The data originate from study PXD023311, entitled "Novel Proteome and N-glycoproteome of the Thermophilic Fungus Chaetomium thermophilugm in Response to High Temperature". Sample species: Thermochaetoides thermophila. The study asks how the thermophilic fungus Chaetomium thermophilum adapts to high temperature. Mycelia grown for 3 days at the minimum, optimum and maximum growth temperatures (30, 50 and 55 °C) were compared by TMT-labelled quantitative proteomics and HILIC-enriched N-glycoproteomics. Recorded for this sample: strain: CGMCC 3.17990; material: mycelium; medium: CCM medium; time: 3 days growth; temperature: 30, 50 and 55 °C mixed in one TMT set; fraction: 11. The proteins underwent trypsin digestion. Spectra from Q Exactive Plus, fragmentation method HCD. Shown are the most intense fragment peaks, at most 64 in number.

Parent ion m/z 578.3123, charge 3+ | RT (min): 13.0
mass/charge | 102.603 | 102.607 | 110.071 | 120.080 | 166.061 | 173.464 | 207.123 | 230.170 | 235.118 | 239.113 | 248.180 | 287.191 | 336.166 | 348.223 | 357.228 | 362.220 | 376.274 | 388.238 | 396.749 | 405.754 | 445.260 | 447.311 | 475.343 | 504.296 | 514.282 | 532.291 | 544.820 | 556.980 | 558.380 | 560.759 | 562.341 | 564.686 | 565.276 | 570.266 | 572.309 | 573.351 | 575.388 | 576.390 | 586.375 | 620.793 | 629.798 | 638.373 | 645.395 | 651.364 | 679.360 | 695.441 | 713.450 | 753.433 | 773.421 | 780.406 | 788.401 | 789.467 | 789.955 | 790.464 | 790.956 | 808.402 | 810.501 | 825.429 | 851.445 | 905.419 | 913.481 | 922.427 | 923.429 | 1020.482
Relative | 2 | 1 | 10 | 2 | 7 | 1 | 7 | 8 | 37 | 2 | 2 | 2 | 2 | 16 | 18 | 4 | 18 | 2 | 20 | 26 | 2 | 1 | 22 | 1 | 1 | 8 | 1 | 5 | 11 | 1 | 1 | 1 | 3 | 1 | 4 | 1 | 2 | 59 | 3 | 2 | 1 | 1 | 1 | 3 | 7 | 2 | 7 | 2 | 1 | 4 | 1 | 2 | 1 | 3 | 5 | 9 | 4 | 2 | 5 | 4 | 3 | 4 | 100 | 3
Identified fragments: immonium H (110.071) | immonium F (120.080) | internal PH-CO (207.123) | cleaved tag (230.170) | internal PH (235.118) | internal HT (239.113) | b1+ (287.191) | internal PHT (336.166) | y4-H2O++ (348.223) | y4++ (357.228) | y1+ (376.274) | b2+ (388.238) | y5-H2O++ (396.749) | y5++ (405.754) | b3+ (445.260) | y2+ (475.343) | a4+ (504.296) | b4-H2O+ (514.282) | b4+ (532.291) | y3-H2O+ (558.380) | b9-H2O++ (570.266) | precursor-H2O+++ (572.309) | y3+ (576.390) | b10-H2O++ (620.793) | b10++ (629.798) | a5+ (651.364) | b5+ (679.360) | y4-H2O+ (695.441) | y4+ (713.450) | a6+ (780.406) | b6+ (808.402) | y5+ (810.501) | b7-H2O+ (905.419) | b7+ (923.429) | b8+ (1020.482)
Sequences that fit:
- [+229.1629]-GTGSFEDPHTVK[+229.1629] | 99%
Calculated mass: 1731.9197 Da; Mass error: -2.7 ppm; Bond coverage: 11 of 11; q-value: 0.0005; Measured neutral mass: 1731.915 Da